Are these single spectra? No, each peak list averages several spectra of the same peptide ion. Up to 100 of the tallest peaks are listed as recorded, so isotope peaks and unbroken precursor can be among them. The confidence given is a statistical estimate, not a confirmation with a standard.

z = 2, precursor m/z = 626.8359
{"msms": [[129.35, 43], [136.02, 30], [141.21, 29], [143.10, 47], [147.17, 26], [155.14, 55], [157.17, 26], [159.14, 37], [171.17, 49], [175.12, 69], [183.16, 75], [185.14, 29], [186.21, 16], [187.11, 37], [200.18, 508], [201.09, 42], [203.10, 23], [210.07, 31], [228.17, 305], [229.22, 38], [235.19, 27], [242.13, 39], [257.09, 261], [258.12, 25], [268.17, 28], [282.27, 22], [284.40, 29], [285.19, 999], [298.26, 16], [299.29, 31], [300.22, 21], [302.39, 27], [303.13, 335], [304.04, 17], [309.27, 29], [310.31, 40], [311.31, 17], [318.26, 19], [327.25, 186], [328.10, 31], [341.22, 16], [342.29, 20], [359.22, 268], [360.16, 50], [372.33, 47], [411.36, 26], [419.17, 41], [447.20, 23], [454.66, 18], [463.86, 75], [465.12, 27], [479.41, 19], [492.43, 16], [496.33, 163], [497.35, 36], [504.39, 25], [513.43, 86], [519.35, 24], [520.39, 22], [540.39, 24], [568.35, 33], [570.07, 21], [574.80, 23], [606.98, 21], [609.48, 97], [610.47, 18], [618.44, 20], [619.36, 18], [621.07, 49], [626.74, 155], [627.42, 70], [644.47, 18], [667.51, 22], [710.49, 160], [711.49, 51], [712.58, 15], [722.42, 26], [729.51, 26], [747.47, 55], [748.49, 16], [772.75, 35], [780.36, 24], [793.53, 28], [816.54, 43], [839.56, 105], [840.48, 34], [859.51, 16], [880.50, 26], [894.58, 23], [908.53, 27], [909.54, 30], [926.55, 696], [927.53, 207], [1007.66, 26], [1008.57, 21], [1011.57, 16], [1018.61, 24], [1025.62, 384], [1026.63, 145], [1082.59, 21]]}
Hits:
- NLVSETLHPSR | 0.99
Modifications: none
Formula: C53H89N17O18
Theoretical neutral mass: 1251.6571 Da
Residues whose order the peaks leave open: N1-L2, P9-S10
Ions assigned:
- y(8), 926.55
- a(2), 200.18
- y(9), 1025.62
- b(2), 228.17
- y(3), 359.22
- y(8) isotope, 927.53
- b(3), 327.25
- y(4), 496.33
- y(6), 710.49
- y(9) isotope, 1026.63
- y(7), 839.56
- y(5), 609.48
- y(9)^2+, 513.43
- y(1), 175.12
- y(6) isotope, 711.49
- y(3) isotope, 360.16
- b(3)-NH3, 310.31
- y(4) isotope, 497.35
- y(7) isotope, 840.48
- a(3), 299.29
- y(8)-NH3, 909.54
- b(3)-H2O, 309.27
- y(8)-H2O, 908.53
- a(7), 729.51
- y(1)-H2O, 157.17
- y(9)-H2O, 1007.66
- b(8), 894.58
- y(3)-NH3, 342.29
- y(5) isotope, 610.47

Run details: Sample origin: Zea mays. Peptides were fragmented with HCD. Fragments were measured at unit resolution, so match them within 0.5 m/z.